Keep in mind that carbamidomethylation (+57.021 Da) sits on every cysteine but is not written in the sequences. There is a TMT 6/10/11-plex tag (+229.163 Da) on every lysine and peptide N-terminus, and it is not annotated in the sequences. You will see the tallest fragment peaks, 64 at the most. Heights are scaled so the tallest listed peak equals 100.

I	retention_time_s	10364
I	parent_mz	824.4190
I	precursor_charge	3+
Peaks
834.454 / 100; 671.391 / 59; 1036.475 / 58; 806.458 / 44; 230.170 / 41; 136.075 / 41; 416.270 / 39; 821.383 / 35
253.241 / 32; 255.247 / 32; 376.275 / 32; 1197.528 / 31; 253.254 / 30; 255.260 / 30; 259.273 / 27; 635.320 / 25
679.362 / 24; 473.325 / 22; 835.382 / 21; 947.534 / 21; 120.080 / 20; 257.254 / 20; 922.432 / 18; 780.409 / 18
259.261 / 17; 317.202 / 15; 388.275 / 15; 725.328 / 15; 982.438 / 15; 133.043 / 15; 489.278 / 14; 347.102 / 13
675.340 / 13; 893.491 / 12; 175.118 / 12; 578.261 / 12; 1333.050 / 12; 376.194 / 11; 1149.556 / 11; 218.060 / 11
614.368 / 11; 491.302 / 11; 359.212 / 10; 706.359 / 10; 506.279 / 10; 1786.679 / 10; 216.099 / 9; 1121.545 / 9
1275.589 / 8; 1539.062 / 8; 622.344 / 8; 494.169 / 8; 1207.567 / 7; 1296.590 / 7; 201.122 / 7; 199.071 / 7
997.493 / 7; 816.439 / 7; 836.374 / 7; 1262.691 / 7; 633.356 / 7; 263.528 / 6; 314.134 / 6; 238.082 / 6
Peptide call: EFEADTNIGCIVLTGMDK
Conf.: 0.99
Could also be: n/a
Theoretical neutral mass: 2470.2489 Da
Backbone bonds with an ion: 14 of 17
From protein: Enoyl-CoA hydratase (MGAL_10B090285, A0A8B6H4R2)
Protein positions: 81-98
Organism: Mytilus galloprovincialis
Annotation: y1+ at 376.28, y2+ at 491.30, y3+ at 622.34, y4+ at 679.36, y5+ at 780.41, y6+ at 893.49, b1+ at 359.21, b2+ at 506.28, b3+ at 635.32, b4+ at 706.36, b5+ at 821.38, b6+ at 922.43, b7+ at 1036.48, b8+ at 1149.56, F immonium at 120.08, C(cam) immonium at 133.04, tag ion at 230.17

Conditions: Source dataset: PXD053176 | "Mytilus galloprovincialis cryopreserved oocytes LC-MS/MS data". Taxonomy: Mytilus galloprovincialis. Recorded for this sample: material: oocytes; multiplexed conditions: seawater control, DMSO 1.5 M, ethylene glycol 1.5 M, each cryoprotectant with flash freezing or monitored slow freezing; fraction: 5. The protein sample was treated with trypsin for digestion. Instrument of acquisition: LTQ Orbitrap Elite.